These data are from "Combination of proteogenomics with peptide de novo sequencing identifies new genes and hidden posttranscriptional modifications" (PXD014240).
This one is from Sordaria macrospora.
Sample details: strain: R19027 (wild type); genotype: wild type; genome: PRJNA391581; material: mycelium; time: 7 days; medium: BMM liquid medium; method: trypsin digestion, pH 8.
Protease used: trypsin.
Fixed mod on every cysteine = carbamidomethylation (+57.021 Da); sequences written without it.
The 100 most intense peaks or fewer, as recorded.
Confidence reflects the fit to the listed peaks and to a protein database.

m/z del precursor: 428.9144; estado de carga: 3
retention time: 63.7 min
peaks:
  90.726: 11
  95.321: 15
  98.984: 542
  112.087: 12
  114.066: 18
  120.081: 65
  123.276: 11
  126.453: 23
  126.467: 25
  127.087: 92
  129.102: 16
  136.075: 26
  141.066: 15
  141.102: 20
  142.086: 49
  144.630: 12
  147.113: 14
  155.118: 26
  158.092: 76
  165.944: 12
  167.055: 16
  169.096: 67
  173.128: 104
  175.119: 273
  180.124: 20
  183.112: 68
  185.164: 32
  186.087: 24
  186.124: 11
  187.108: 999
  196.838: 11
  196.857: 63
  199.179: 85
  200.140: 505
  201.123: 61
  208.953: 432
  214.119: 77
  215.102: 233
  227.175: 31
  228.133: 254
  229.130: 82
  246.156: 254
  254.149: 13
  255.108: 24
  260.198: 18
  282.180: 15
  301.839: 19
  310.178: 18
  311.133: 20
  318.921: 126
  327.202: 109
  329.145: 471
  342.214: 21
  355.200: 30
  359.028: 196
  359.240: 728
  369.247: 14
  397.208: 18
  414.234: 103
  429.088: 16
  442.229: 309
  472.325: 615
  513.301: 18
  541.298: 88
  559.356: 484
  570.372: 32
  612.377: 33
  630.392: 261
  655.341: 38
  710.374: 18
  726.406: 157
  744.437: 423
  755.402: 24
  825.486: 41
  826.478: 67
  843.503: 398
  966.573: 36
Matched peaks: 175.119 (y1 +R) | 246.156 (y2 +A) | 359.240 (y3 +I) | 180.124 (y3^2) | 472.325 (y4 +L) | 559.356 (y5 +S) | 630.392 (y6 +A) | 744.437 (y7 +N) | 843.503 (y8 +V) | 215.102 (b2 +DV) | 329.145 (b3 +N) | 442.229 (b4 +I) | 541.298 (b5 +V) | 655.341 (b6 +N) | 158.092 (y1-17) | 229.130 (y2-17) | 342.214 (y3-17) | 612.377 (y6-18) | 825.486 (y8-18) | 826.478 (y8-17) | 311.133 (b3-18) | 187.108 (a2) | 414.234 (a4) | 513.301 (a5) | 173.128 (internal SL-28) | 183.112 (internal SL-18) | 186.087 (internal NA) | 186.124 (internal VN-28) | 199.179 (internal LI-28) | 200.140 (internal NI-28) | 201.123 (internal SL) | 214.119 (internal VN) | 227.175 (internal LI) | 228.133 (internal NI) | 327.202 (internal VNI) | 112.087 (Imm-R-17)
Ranked matches:
#1 DVNIVNASLIAR | almost certain, 99%
Calculated monoisotopic mass: 1283.7197 Da
Error: +1.3 ppm
Matched intensity: 76%
From protein: D-3-phosphoglycerate dehydrogenase (SMACR_03452, A0A8S8ZXM4)
Residues: 458-469
Species: Sordaria macrospora
Precursor neutral mass: 1283.721 Da
Residues the ladder does not order: D1-V2